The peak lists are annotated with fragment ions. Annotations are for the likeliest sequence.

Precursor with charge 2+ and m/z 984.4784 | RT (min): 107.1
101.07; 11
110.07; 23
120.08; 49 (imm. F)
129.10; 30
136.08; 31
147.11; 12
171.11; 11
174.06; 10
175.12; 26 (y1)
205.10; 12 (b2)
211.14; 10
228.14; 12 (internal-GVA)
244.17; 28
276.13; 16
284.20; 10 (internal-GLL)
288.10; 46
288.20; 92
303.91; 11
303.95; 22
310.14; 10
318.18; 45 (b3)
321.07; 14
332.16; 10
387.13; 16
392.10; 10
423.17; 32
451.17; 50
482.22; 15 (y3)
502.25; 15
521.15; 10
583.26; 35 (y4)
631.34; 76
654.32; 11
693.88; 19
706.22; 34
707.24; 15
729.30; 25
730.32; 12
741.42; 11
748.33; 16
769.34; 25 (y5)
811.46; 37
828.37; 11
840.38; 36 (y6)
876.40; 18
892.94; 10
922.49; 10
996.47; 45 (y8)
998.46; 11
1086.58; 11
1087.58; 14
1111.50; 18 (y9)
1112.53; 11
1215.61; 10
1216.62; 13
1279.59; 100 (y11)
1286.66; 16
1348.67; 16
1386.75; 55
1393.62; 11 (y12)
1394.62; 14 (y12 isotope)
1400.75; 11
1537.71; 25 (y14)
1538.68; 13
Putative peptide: FGLLGSNPADGVAWTC(cam)FR (99%)
Modifications: carbamidomethylation on C16
Molecular formula: C89H130N24O25S
Calculated monoisotopic mass: 1966.9360 Da
Precursor error: +3.2 ppm
Intensity explained: 32%
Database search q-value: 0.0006
Organism: Mus musculus
Termini: one end was not made by the enzyme
Order taken from the database: F1-G2, G5-S6, P8-A9, G11-V12, C16-F17

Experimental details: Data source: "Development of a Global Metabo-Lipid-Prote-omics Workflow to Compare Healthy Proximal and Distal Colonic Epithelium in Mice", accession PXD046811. Biological source: Mus musculus. Conditions of this sample: genotype: wild type; health: healthy. Protease used: trypsin. Note that the data were acquired on Q Exactive HF-X with HCD fragmentation.